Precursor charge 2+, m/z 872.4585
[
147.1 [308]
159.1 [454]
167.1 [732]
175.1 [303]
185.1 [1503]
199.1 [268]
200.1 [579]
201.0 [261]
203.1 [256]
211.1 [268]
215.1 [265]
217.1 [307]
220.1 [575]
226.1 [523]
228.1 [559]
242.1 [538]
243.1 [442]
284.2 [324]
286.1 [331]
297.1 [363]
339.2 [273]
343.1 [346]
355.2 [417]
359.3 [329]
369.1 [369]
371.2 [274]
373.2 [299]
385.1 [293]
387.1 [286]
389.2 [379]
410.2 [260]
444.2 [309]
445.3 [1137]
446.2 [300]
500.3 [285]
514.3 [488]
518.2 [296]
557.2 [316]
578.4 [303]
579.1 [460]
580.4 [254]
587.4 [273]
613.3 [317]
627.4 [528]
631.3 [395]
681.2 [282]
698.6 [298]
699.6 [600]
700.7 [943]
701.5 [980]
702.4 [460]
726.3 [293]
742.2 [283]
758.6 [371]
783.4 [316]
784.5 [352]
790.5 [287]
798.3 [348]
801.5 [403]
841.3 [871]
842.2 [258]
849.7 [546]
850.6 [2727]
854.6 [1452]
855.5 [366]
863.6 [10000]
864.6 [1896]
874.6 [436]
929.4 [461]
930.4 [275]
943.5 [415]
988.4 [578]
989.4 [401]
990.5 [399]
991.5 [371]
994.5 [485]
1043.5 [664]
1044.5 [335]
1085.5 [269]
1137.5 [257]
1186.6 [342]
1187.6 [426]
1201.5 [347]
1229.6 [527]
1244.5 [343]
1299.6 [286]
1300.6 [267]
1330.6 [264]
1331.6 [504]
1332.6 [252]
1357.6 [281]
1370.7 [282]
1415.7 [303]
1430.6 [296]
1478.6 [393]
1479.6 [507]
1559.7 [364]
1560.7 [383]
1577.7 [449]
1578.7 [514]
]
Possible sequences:
#1 R(+10.01)VFSSTLQNWQTTR(+10.01): 98%
Modified residues: a heavy SILAC label on R1 and a heavy SILAC label on R14
Chemical formula: C63[13C]12H118N16[15N]8O23
Calculated mass: 1742.8967 Da
Error: +3.3 ppm
Intensity explained: 42%
Organism: Homo sapiens
Matched peaks: 159.1 (imm W), 167.1 (y1-H2O), 185.1 (y1), 286.1 (y2), 369.1 (y3-H2O), 385.1 (a3), 387.1 (y3), 500.3 (b4), 587.4 (b5), 701.5 (y5), 702.4 (y5 isotope), 783.4 (b7-H2O), 798.3 (y6-NH3), 801.5 (b7), 863.6 (parent-H2O++), 929.4 (b8), 930.4 (b8 isotope), 943.5 (y7), 1043.5 (b9), 1044.5 (b9 isotope), 1201.5 (a10), 1229.6 (b10), 1244.5 (y10), 1331.6 (y11), 1332.6 (y11 isotope), 1357.6 (b11), 1478.6 (y12), 1560.7 (y13-NH3), 1577.7 (y13), 1578.7 (y13 isotope)

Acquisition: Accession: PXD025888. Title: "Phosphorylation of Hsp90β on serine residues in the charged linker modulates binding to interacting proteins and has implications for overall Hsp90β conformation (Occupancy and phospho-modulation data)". The sample derives from Homo sapiens. The peptides were measured on Orbitrap Fusion. The fragment scans are low resolution (about ±0.5 m/z).